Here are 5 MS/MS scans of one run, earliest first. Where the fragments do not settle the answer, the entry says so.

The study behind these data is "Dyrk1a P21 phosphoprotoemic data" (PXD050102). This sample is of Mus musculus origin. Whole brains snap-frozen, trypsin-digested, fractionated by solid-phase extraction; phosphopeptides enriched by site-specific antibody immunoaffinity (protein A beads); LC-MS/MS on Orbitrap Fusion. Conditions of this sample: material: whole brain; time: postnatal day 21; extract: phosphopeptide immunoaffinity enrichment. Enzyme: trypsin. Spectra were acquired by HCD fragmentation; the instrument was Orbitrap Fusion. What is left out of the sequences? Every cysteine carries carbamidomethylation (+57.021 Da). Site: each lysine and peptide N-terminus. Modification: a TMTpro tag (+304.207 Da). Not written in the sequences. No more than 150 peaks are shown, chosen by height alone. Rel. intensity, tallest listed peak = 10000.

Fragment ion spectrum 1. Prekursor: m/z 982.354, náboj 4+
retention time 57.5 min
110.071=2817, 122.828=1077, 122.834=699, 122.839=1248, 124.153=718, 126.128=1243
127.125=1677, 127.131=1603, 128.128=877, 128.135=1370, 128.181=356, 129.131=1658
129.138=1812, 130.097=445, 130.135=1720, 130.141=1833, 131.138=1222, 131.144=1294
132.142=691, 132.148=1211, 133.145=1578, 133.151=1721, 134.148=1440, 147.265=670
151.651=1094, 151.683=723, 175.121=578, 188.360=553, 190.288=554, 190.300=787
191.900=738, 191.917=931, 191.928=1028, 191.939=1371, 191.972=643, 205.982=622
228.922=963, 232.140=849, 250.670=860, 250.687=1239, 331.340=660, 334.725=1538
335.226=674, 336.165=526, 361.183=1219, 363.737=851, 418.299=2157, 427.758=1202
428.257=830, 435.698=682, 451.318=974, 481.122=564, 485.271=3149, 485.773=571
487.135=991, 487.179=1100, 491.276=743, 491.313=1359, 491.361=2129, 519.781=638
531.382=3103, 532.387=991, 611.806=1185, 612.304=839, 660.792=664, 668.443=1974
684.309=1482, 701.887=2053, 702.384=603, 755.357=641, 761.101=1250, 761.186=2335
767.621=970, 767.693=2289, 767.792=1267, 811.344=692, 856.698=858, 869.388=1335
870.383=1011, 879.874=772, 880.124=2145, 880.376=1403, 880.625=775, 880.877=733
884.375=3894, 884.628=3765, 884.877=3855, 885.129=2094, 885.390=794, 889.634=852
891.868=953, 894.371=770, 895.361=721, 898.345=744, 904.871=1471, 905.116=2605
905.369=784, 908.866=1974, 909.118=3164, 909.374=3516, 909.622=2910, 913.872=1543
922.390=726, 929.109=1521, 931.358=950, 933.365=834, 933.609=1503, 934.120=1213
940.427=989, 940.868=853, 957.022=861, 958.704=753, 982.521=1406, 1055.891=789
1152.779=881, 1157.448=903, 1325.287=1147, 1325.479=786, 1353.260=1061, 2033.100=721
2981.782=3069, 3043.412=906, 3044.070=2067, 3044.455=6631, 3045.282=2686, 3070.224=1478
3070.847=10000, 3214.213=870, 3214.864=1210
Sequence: LIHGEDS[Phospho]DS[Phospho]EGDDDGRGS[Phospho]S[Phospho]GCSEAGGAGHEEGR (low); alternatively LIHGEDS[Phospho]DS[Phospho]EGDDDGRGS[Phospho]SGCS[Phospho]EAGGAGHEEGR (very low); alternatively LIHGEDS[Phospho]DS[Phospho]EGDDDGRGSS[Phospho]GCS[Phospho]EAGGAGHEEGR (very low)
Matched peaks (first sequence): [(485.271, "b6++"), (531.382, "b2+"), (110.071, "immonium H"), (418.299, "b1+"), (668.443, "b3+"), (130.141, "reporter ion"), (129.138, "reporter ion"), (133.151, "reporter ion"), (130.135, "reporter ion"), (127.125, "reporter ion"), (129.131, "reporter ion"), (127.131, "reporter ion"), (133.145, "reporter ion"), (334.725, "b3++"), (684.309, "y6+"), (134.148, "reporter ion"), (128.135, "reporter ion"), (869.388, "y9+"), (131.144, "reporter ion"), (126.128, "reporter ion"), (131.138, "reporter ion"), (361.183, "y3+"), (132.148, "reporter ion"), (427.758, "b5++"), (870.383, "y9+ M+1"), (532.387, "b2+ M+1"), (940.427, "y10+"), (128.128, "reporter ion"), (232.140, "y2+"), (428.257, "b5++ M+1"), (811.344, "b12-H3PO4++"), (132.142, "reporter ion"), (335.226, "b3++ M+1"), (660.792, "b9-H3PO4++"), (519.781, "b7-H3PO4++"), (175.121, "y1+"), (485.773, "b6++ M+1")]

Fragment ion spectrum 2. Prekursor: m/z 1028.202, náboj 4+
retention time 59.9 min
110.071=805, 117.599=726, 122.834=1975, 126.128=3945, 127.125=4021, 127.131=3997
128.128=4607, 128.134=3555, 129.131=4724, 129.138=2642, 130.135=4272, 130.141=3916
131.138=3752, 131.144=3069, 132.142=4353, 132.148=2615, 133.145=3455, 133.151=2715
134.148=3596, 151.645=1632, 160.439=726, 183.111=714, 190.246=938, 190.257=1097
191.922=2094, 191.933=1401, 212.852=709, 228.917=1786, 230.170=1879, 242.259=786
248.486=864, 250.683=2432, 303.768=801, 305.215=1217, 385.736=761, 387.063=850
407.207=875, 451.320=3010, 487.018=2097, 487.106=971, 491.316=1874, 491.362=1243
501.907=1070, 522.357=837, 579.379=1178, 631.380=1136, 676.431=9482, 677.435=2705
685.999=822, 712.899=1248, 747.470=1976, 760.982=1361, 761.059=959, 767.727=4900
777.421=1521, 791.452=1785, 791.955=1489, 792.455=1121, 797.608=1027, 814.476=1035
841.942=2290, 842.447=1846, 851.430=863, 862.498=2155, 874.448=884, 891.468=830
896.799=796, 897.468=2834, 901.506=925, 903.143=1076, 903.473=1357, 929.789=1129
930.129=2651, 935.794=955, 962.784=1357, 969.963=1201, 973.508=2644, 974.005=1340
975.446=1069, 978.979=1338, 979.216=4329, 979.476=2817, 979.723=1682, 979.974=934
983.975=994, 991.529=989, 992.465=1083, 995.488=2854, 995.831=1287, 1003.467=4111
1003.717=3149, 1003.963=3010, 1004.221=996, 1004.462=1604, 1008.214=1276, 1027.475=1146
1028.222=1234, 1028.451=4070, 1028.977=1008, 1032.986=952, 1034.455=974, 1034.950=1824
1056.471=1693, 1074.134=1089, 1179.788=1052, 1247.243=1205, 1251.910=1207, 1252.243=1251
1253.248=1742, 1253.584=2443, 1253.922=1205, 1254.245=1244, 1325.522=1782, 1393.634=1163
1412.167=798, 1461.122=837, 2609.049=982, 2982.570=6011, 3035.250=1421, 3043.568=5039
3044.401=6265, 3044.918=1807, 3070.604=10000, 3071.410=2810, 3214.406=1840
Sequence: SDEENLKEECS[Phospho]S[Phospho]TESTQQEHEDAPGAK via the M+2 peak (very low); alternatively SDEENLKEECSS[Phospho]T[Phospho]ESTQQEHEDAPGAK via the M+2 peak (very low); alternatively SDEENLKEECS[Phospho]ST[Phospho]ESTQQEHEDAPGAK via the M+2 peak (very low); alternatively SDEENLKEECSS[Phospho]TES[Phospho]TQQEHEDAPGAK via the M+2 peak (very low)
Matched peaks (first sequence): [(676.431, "y4+"), (129.131, "reporter ion"), (128.128, "reporter ion"), (132.142, "reporter ion"), (130.135, "reporter ion"), (127.125, "reporter ion"), (127.131, "reporter ion"), (126.128, "reporter ion"), (130.141, "reporter ion"), (131.138, "reporter ion"), (134.148, "reporter ion"), (128.134, "reporter ion"), (133.145, "reporter ion"), (131.144, "reporter ion"), (451.320, "y1+"), (133.151, "reporter ion"), (677.435, "y4+ M+1"), (129.138, "reporter ion"), (132.148, "reporter ion"), (841.942, "b9++"), (862.498, "y6+"), (747.470, "y5+"), (842.447, "b9++ M+1"), (777.421, "b8++"), (712.899, "b7++"), (305.215, "intact tag"), (579.379, "y3+"), (851.430, "y13++"), (522.357, "y2+"), (110.071, "immonium H")]

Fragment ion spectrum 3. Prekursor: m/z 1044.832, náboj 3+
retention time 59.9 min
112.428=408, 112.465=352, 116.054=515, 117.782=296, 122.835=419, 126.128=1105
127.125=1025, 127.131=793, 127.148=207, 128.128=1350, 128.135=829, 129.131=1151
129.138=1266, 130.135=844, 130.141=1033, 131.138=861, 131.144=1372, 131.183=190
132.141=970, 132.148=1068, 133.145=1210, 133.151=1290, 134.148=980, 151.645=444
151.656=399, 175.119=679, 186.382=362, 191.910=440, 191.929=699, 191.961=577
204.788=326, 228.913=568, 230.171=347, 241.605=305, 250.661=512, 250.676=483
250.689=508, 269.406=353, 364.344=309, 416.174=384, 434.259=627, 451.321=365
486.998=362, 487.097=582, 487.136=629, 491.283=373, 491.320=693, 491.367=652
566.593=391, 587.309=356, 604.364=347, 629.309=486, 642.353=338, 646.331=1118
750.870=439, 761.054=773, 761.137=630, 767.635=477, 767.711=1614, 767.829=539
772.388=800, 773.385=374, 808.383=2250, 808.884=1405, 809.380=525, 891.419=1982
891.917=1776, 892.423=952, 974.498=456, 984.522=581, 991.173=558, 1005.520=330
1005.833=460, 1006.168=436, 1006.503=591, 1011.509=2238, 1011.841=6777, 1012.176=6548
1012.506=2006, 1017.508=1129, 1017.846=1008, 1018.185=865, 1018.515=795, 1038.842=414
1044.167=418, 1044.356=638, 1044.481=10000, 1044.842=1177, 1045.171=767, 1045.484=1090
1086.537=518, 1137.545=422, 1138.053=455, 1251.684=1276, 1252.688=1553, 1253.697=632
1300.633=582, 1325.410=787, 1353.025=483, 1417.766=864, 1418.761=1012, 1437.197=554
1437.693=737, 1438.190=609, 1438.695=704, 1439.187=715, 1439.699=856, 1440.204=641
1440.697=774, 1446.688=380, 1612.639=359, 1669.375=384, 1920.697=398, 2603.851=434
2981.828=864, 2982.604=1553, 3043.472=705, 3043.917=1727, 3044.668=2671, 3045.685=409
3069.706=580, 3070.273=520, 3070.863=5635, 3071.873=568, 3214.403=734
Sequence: EHATVEDEERDPS[Phospho]PVAGPALPPNYR via the M+2 peak (high)
Matched peaks: [(1011.841, "precursor-H3PO4+++ M+1"), (1012.176, "precursor-H3PO4+++ M+2"), (808.383, "b11++"), (1011.509, "precursor-H3PO4+++"), (1012.506, "precursor-H3PO4+++ M+3"), (891.419, "b13-H3PO4++"), (891.917, "b13-H3PO4++ M+1"), (1252.688, "y12+ M+1"), (808.884, "b11++ M+1"), (131.144, "reporter ion"), (128.128, "reporter ion"), (133.151, "reporter ion"), (1251.684, "y12+"), (129.138, "reporter ion"), (133.145, "reporter ion"), (129.131, "reporter ion"), (646.331, "y5+"), (126.128, "reporter ion"), (132.148, "reporter ion"), (130.141, "reporter ion"), (127.125, "reporter ion"), (1418.761, "y14-H3PO4+ M+1"), (134.148, "reporter ion"), (132.141, "reporter ion"), (892.423, "b13-H3PO4++ M+2"), (1417.766, "y14-H3PO4+"), (131.138, "reporter ion"), (130.135, "reporter ion"), (128.135, "reporter ion"), (127.131, "reporter ion"), (175.119, "y1+"), (1253.697, "y12+ M+2"), (434.259, "b1+"), (984.522, "y9+"), (809.380, "b11++ M+2"), (1086.537, "b7+"), (629.309, "y5-NH3+"), (1138.053, "b19-H3PO4++ M+1"), (750.870, "b10++"), (1137.545, "b19-H3PO4++"), (1044.167, "precursor+++"), (642.353, "b3+")]

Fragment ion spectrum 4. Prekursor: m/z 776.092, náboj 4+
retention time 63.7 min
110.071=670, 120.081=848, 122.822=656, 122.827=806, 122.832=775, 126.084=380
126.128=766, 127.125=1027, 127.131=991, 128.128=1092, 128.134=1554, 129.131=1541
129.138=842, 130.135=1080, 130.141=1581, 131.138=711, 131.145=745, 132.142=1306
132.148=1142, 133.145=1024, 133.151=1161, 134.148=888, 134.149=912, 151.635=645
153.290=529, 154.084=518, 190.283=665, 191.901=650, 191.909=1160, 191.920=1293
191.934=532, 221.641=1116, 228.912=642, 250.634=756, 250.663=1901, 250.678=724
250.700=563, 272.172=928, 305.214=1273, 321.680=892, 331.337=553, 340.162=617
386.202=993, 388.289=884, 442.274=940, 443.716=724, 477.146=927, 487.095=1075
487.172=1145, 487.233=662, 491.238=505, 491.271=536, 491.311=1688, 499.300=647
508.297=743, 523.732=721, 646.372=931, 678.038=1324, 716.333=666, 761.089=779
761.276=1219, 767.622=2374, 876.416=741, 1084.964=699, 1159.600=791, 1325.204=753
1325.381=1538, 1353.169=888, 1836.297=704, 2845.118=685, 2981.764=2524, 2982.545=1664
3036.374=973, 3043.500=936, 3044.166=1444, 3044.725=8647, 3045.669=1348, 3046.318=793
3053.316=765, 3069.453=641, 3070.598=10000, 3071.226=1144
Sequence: HEAEDCKFS[Phospho]DDSDDDFVQPR via the M+1 peak (low); alternatively HEAEDCKFSDDS[Phospho]DDDFVQPR via the M+1 peak (low)
Matched peaks (first sequence): [(130.141, "reporter ion"), (128.134, "reporter ion"), (129.131, "reporter ion"), (132.142, "reporter ion"), (305.214, "intact tag"), (133.151, "reporter ion"), (132.148, "reporter ion"), (221.641, "b1++"), (128.128, "reporter ion"), (130.135, "reporter ion"), (127.125, "reporter ion"), (133.145, "reporter ion"), (386.202, "b4++"), (127.131, "reporter ion"), (442.274, "b1+"), (646.372, "y5+"), (272.172, "y2+"), (134.149, "reporter ion"), (321.680, "b3++"), (134.148, "reporter ion"), (120.081, "immonium F"), (129.138, "reporter ion"), (126.128, "reporter ion"), (131.145, "reporter ion"), (876.416, "y7+"), (443.716, "b5++"), (523.732, "b6++"), (131.138, "reporter ion"), (110.071, "immonium H"), (499.300, "y4+")]

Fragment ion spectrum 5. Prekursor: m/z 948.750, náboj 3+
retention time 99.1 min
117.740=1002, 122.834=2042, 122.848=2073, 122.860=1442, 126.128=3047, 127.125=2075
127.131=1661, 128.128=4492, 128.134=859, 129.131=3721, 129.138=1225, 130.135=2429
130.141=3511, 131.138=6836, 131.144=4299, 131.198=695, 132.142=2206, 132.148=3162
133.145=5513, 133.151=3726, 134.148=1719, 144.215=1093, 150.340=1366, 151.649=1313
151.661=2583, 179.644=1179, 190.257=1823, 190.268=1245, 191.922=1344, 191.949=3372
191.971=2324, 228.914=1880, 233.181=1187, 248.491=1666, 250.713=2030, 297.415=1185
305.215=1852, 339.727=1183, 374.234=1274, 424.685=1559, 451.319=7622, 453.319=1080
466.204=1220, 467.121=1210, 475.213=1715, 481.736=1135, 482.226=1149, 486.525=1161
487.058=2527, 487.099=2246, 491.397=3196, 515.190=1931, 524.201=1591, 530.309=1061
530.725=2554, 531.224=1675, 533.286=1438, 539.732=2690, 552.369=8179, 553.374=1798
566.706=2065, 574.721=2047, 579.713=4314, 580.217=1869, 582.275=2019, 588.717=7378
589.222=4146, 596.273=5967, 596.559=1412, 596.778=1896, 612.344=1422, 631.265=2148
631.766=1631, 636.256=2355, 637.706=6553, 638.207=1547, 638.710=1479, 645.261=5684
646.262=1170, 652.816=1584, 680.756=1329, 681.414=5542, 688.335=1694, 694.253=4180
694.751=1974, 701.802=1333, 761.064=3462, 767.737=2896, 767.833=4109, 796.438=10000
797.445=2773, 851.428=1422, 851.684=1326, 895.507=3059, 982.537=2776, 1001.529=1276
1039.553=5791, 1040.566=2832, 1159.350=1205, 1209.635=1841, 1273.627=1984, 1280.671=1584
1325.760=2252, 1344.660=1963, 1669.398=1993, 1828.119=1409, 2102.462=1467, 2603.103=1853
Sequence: S[Phospho]THS[Phospho]S[Phospho]TELLASM[Oxidation]GSVDETK (very low); alternatively S[Phospho]THS[Phospho]ST[Phospho]ELLASM[Oxidation]GSVDETK (very low); alternatively S[Phospho]THSS[Phospho]T[Phospho]ELLASM[Oxidation]GSVDETK (very low)
Matched peaks (first sequence): [(796.438, "y4+"), (552.369, "y2+"), (451.319, "y1+"), (588.717, "b7-H3PO4++"), (131.138, "reporter ion"), (637.706, "b7++"), (1039.553, "y7+"), (645.261, "b8-H3PO4++"), (681.414, "y3+"), (133.145, "reporter ion"), (128.128, "reporter ion"), (131.144, "reporter ion"), (694.253, "b8++"), (589.222, "b7-H3PO4++ M+1"), (133.151, "reporter ion"), (129.131, "reporter ion"), (130.141, "reporter ion"), (132.148, "reporter ion"), (895.507, "y5+"), (126.128, "reporter ion"), (982.537, "y6+"), (797.445, "y4+ M+1"), (130.135, "reporter ion"), (132.142, "reporter ion"), (127.125, "reporter ion"), (1273.627, "y9+"), (694.751, "b8++ M+1"), (1344.660, "y10+"), (305.215, "intact tag"), (1209.635, "y9-CH4SO+"), (553.374, "y2+ M+1"), (134.148, "reporter ion"), (127.131, "reporter ion"), (524.201, "b6-H3PO4++"), (1280.671, "y10-CH4SO+"), (638.207, "b7++ M+1"), (638.710, "b7++ M+2"), (612.344, "b3-H3PO4+"), (701.802, "b9-H3PO4++"), (129.138, "reporter ion"), (128.134, "reporter ion")]